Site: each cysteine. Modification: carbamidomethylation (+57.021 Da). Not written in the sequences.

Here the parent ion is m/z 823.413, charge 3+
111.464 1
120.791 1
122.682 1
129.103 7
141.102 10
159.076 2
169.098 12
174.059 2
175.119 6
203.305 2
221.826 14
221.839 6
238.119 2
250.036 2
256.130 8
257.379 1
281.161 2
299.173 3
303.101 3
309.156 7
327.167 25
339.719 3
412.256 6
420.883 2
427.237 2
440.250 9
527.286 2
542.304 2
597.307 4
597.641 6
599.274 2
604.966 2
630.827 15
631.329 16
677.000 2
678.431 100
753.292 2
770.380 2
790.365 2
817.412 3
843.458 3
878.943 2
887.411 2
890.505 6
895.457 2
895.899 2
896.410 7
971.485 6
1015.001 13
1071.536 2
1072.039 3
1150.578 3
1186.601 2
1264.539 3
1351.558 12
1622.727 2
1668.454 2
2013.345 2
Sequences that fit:
1) PASAISGQNNN(+0.98)HSGNKPDPPPVLR, 0.25
2) PASAISGQNN(+0.98)NHSGNKPDPPPVLR, 0.25
3) PASAISGQNNNHSGN(+0.98)KPDPPPVLR, 0.20
4) PASAISGQN(+0.98)NNHSGNKPDPPPVLR, 0.20
The peaks do not settle the modification site.
Protein: Ensconsin (MAP7, Q14244)
Protein positions: 39-62
Observed mass: 2467.217 Da
Peak annotations (first sequence):
| m/z | ion |
|---|---|
| 175.119 | y1 |
| 678.431 | y6 |
| 339.719 | y6^2+ |
| 890.505 | y8 |
| 878.943 | y16^2+ |
| 971.485 | y18^2+ |
| 1015.001 | y19^2+ |
| 1071.536 | y20^2+ |
| 1150.578 | y22^2+ |
| 169.098 | b2 |
| 256.130 | b3 |
| 327.167 | b4 |
| 440.250 | b5 |
| 527.286 | b6 |
| 895.899 | b18^2+ |
| 238.119 | b3-H2O |
| 309.156 | b4-H2O |
| 141.102 | a2 |
| 299.173 | a4 |
| 412.256 | a5 |
| 817.412 | p-H2O^3+ |
| 159.076 | int AS |
| 1072.039 | y20^2+ M+1 |

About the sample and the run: Organism of origin: Homo sapiens. Sample conditions: material: kidney tissue; method: LC-MS/MS, Q Exactive HF. Enzymatic digestion was performed using trypsin. Precursors were fragmented using HCD.